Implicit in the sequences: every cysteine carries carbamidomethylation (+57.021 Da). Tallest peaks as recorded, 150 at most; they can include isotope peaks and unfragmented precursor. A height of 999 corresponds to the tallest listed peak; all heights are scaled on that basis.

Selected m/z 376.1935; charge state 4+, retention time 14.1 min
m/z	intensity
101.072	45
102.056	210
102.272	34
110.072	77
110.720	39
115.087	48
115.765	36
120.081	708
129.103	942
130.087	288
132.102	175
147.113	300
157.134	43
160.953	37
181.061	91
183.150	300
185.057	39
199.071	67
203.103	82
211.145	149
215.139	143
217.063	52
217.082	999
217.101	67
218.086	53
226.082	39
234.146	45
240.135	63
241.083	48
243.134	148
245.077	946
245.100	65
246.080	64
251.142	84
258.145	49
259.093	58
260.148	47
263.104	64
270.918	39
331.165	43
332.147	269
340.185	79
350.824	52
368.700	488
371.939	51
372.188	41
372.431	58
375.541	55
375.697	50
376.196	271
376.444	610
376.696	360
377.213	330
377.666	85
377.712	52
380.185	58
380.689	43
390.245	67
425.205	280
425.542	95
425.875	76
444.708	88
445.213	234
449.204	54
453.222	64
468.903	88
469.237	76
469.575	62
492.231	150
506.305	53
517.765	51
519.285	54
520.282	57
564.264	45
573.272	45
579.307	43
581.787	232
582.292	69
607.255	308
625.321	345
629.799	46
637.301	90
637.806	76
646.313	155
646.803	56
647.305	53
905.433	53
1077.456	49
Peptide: PLEEKQEEERSK, 99%
Theoretical neutral mass: 1500.7420 Da; Precursor error: +1.9 ppm; Explained intensity: 32%; Bonds covered: 8 of 11; Organism: Homo sapiens; Residues the ladder does not order: E4-K5, Q6-E8
Matched peaks:
| m/z | ion |
|---|---|
| 147.113 | y1 |
| 234.146 | y2 |
| 390.245 | y3 |
| 519.285 | y4 |
| 260.148 | y4(2+) |
| 905.433 | y7 |
| 453.222 | y7(2+) |
| 581.787 | y9(2+) |
| 646.313 | y10(2+) |
| 468.903 | y11(3+) |
| 211.145 | b2 |
| 340.185 | b3 |
| 492.231 | b8(2+) |
| 129.103 | y1-H2O |
| 130.087 | y1-NH3 |
| 251.142 | y4-H2O(2+) |
| 380.185 | y6-H2O(2+) |
| 444.708 | y7-NH3(2+) |
| 573.272 | y9-NH3(2+) |
| 637.301 | y10-H2O(2+) |
| 579.307 | b5-H2O |
| 183.150 | a2 |
| 371.939 | precursor-NH3(4+) |
| 101.072 | immonium Q |
| 102.056 | immonium E |
| 372.188 | precursor-NH3(4+) isotope |
| 380.689 | y6-H2O(2+) isotope |
| 469.237 | y11(3+) isotope |
| 469.575 | y11(3+) 2nd isotope |
| 582.292 | y9(2+) isotope |
| 637.806 | y10-H2O(2+) isotope |

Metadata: The sample is from Homo sapiens. The sample: method: Q Exactive, LC-MS/MS. Digest: trypsin. Dissociation method: HCD.